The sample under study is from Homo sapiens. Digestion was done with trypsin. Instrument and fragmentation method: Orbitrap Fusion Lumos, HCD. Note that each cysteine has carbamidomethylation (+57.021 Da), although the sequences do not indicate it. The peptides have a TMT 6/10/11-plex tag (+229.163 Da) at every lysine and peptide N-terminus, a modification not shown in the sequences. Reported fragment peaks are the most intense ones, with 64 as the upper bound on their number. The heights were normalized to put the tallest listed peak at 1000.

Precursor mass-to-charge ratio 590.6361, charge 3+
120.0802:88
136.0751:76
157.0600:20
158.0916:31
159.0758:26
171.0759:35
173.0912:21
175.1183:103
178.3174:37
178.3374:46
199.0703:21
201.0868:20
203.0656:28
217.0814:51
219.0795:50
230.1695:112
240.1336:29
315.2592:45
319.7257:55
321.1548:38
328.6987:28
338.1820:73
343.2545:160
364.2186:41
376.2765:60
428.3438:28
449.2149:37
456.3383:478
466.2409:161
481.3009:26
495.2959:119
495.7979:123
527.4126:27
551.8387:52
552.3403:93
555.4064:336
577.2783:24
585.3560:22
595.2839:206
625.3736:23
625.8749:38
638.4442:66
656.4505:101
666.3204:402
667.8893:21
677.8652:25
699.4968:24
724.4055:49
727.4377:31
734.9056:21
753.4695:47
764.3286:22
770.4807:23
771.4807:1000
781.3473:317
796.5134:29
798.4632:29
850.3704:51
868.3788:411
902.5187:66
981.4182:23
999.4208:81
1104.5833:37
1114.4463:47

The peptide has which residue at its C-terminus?
R (arginine).

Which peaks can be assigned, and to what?
136.08 (immonium Y); 158.09 (y(1)-NH3); 173.09 (int(AE-CO)); 175.12 (y(1)); 199.07 (int(TD-H2O)); 201.09 (int(AE)); 203.07 (int(SD)); 217.08 (int(TD)); 219.08 (int(MS)); 230.17 (intact tag); 315.26 (a(1)); 321.15 (y(2)-NH3); 338.18 (y(2)); 343.25 (b(1)); 428.34 (a(2)); 449.21 (y(3)-NH3); 456.34 (b(2)); 466.24 (y(3)); 527.41 (a(3)); 555.41 (b(3)); 577.28 (y(4)-H2O); 595.28 (y(4)); 638.44 (b(4)-H2O); 656.45 (b(4)); 666.32 (y(5)); 753.47 (b(5)-H2O); 771.48 (b(5)); 781.35 (y(6)); 850.37 (y(7)-H2O); 868.38 (y(7)); 902.52 (b(6)); 981.42 (y(8)-H2O); 999.42 (y(8)); 1104.58 (b(8)); 1114.45 (y(9))

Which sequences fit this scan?
LLVTDMSDAEQYR (0.99)

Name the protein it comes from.
Histone acetyltransferase type B catalytic subunit (HAT1, O14929), residues 337 to 349.

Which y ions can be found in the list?
y1, y2, y3, y4, y5, y6, y7, y8 and y9.